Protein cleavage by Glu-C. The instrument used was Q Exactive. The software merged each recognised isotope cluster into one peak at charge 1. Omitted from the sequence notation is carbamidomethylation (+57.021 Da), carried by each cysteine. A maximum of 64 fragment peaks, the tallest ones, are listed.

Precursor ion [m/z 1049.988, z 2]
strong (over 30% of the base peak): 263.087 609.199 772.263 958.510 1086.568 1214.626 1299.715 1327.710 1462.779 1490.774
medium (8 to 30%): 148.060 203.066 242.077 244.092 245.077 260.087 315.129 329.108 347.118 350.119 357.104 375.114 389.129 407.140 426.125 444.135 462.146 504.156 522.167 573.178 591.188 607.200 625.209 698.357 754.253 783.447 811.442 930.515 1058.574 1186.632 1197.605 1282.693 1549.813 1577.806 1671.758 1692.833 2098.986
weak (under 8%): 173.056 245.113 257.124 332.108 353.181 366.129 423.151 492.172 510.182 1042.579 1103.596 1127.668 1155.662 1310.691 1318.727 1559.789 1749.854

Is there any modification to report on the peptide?
None.

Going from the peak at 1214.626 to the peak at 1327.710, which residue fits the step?
The interval measures 113.084 and matches leucine or isoleucine (L/I), residue mass 113.084.

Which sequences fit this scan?
* GDAALNRLFQQIYSDGSDE (confidence 0.99)

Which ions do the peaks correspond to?
y1 +E 148.06 | y2 +D 263.09 | y3 +S 350.12 | y4 +G 407.14 | y5 +D 522.17 | y6 +S 609.20 | y7 +Y 772.26 | y14 1671.76 | b2 +GD 173.06 | b3 +A 244.09 | b4 +A 315.13 | b7 +LNR 698.36 | b8 +L 811.44 | b9 +F 958.51 | b10 +Q 1086.57 | b11 +Q 1214.63 | b12 +I 1327.71 | b13 +Y 1490.77 | b14 +S 1577.81 | b15 +D 1692.83 | b16 +G 1749.85 | y2-H2O 245.08 | y3-H2O 332.11 | y4-H2O 389.13 | y5-H2O 504.16 | y6-H2O 591.19 | y7-H2O 754.25 | b11-NH3 1197.61 | b12-NH3 1310.69 | b14-H2O 1559.79 | a8 783.45 | a9 930.52 | a10 1058.57 | a11 1186.63 | a12 1299.72 | a13 1462.78 | a14 1549.81 | internal-SD 203.07 | internal-SDG-H2O 242.08 | internal-QQ 257.12 | internal-SDG 260.09 | internal-SDGS 347.12 | internal-YSD 366.13 | internal-DGSD 375.11 | internal-YSDG 423.15

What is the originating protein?
Protein SGT1 homolog (SUGT1, Q9Y2Z0), residues 305 to 323.